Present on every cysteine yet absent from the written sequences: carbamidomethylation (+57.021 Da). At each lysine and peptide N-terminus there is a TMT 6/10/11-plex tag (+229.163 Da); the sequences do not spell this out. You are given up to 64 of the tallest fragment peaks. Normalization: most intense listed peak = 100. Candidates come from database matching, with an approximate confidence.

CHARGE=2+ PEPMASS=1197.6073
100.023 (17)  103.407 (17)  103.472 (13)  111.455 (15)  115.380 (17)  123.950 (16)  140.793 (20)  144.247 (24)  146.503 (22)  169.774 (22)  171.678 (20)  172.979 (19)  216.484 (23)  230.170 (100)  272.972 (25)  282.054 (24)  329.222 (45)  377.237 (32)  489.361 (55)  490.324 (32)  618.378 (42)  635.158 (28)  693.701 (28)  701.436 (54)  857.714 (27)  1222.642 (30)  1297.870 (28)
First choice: FLQM[Oxidation]CNDDPDVLPDLK (90%)
Modifications: oxidation on M4
Chemical formula: C99[13C]8H170N22[15N]2O33S2
Precursor error: -0.5 ppm
Matched intensity: 40%
Backbone bonds with an ion: 5 of 15
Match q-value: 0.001
Protein: 2-oxoglutarate dehydrogenase complex component E1 (OGDH, Q02218)
Measured neutral mass: 2393.200 Da
Residues the ladder does not order: M4-L12, P13-D14, L15-K16
Peak labels:
489.361,y2
701.436,y4
377.237,b1
490.324,b2
618.378,b3
230.170,cleaved tag

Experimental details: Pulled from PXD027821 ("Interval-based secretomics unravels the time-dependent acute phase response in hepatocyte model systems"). The biological source of the sample is Homo sapiens. Sample details: material: secretome (cell culture supernatant). Enzyme used for proteolysis: trypsin. Instrument = Q Exactive.